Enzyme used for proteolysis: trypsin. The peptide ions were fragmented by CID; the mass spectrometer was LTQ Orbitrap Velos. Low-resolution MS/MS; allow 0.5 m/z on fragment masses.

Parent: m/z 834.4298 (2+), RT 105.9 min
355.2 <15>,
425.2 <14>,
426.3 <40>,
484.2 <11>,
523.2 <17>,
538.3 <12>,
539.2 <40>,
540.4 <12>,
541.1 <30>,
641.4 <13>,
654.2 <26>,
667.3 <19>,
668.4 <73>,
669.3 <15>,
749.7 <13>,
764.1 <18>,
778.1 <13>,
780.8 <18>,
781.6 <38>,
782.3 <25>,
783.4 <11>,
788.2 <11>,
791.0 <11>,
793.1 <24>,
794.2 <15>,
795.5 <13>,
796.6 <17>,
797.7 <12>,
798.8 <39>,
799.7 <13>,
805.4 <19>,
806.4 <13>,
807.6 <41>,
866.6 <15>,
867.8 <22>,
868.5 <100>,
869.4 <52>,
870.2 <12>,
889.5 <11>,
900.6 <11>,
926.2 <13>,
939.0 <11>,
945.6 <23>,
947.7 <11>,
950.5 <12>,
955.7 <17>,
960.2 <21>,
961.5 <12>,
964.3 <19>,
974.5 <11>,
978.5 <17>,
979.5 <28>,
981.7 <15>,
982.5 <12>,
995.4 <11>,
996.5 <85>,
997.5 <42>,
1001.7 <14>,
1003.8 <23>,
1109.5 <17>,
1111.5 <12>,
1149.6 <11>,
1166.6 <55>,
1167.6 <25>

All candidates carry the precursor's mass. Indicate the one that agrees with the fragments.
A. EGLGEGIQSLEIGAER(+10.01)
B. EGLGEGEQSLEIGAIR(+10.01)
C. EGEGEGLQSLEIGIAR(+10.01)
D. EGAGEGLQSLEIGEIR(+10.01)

Choice C, EGEGEGLQSLEIGIAR(+10.01).

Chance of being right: 99%
Labelled peaks:
426.3,y4
539.2,y5
668.4,y6
781.6,y7
868.5,y8
996.5,y9
1109.5,y10
1166.6,y11
978.5,y9-H2O
979.5,y9-NH3
1149.6,y11-NH3
484.2,b5-H2O
541.1,b6-H2O
654.2,b7-H2O
1111.5,b11-H2O
540.4,y5 isotope
669.3,y6 isotope
869.4,y8 isotope
997.5,y9 isotope
1167.6,y11 isotope